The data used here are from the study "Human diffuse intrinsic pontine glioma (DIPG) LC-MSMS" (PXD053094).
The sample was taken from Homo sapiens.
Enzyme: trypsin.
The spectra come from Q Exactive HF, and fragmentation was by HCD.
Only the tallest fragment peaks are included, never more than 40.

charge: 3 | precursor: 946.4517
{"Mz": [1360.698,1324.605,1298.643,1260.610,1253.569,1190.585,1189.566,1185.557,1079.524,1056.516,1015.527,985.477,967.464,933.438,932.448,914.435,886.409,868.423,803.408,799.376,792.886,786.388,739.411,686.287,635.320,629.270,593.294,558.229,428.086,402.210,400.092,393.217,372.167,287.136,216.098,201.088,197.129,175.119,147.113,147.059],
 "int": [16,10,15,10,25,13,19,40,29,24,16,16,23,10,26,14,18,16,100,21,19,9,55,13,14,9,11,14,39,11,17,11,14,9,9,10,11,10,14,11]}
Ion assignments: 147.113 -> y1 +K, 393.217 -> y3 +M[Oxidation]V, 635.320 -> y5 +NQ, 803.408 -> y7 +PA, 402.210 -> y7^2, 932.448 -> y8 +E, 1079.524 -> y9 +F, 1253.569 -> y10 +C[Propionamide], 1324.605 -> y11 +A, 558.229 -> b4, 686.287 -> b5 +Q, 799.376 -> b6 +L, 886.409 -> b7 +S, 985.477 -> b8 +V, 1056.516 -> b9 +A, 1185.557 -> b10 +E, 1298.643 -> b11 +I, 792.886 -> b14^2 +TNA, 739.411 -> y7-64, 786.388 -> y7-17, 914.435 -> y8-18, 1015.527 -> y9-64, 1189.566 -> y10-64, 1260.610 -> y11-64, 967.464 -> b8-18, 201.088 -> internal AE, 216.098 -> internal TN, 287.136 -> internal TNA
Hits:
1. [Carbamidomethyl]-AYHEQLSVAEITNAC[Propionamide]FEPANQM[Oxidation]VK - 0.60
2. something else - 0.40
Neutral mass: 2836.333 Da